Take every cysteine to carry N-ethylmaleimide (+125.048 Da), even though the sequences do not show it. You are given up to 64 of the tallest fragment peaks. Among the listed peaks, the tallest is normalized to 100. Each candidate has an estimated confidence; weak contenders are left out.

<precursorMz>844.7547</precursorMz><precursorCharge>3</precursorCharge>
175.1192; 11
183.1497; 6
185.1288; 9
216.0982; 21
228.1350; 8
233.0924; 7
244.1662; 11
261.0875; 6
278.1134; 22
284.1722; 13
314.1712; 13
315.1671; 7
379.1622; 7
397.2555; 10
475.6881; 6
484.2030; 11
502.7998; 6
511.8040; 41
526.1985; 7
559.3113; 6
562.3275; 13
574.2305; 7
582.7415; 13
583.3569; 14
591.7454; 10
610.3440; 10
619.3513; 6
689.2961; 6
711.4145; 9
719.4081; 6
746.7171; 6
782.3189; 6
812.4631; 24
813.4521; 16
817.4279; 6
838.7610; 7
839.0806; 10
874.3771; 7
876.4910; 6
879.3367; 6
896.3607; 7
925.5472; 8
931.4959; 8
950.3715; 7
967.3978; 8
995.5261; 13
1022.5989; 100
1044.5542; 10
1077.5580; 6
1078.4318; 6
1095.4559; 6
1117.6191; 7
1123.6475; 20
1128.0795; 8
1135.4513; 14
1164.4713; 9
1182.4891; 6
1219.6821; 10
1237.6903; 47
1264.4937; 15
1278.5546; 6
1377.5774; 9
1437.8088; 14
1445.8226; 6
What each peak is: y_2 +HK (284.1722), y_3 +L (397.2555), y_5 +SV (583.3569), y_6 +Q (711.4145), y_7 +T (812.4631), y_8 +L (925.5472), y_9 +P (1022.5989), y_9(2+) (511.8040), y_10 +T (1123.6475), y_10(2+) (562.3275), y_11 +N (1237.6903), y_11(2+) (619.3513), y_13 +SI (1437.8088), y_13(2+) (719.4081), y_19(2+) (1077.5580), y_20(2+) +T (1128.0795), b_2 +YN (278.1134), b_3 +T (379.1622), b_4 +M[+15.9949] (526.1985), b_6 +QQ (782.3189), b_7 +N (896.3607), b_8 +A (967.3978), b_9 +Q (1095.4559), b_10 +S (1182.4891), y_9-H2O(2+) (502.7998), y_11-H2O (1219.6821), y_11-H2O(2+) (610.3440), y_17-NH3(2+) (931.4959), y_18-NH3(2+) (995.5261), b_2-NH3 (261.0875), b_7-NH3 (879.3367), b_8-NH3 (950.3715), b_9-NH3 (1078.4318), b_10-H2O (1164.4713), b_11-NH3 (1278.5546), precursor-H2O(3+) (838.7610), precursor-NH3(3+) (839.0806), int(NT) (216.0982), int(IN) (228.1350), int(SIN) (315.1671)
Rank 1: YNTM[+15.9949]QQNAQSINTPLTQSVLHK, 99%
Elemental formula: C107H174N32O37S | Precursor error: -0.6 ppm

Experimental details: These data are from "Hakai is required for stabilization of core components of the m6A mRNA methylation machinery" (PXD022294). The sample analysed here came from Drosophila melanogaster. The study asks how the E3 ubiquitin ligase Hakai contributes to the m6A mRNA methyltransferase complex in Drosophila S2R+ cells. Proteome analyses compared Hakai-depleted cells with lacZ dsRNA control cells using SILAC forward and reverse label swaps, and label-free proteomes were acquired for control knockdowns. Experimental condition: strain: S2R+; material: cells; genotype: control knockdown (lacZ dsRNA). The proteins were cleaved with trypsin. Precursors were fragmented using HCD; instrument: Q Exactive Plus.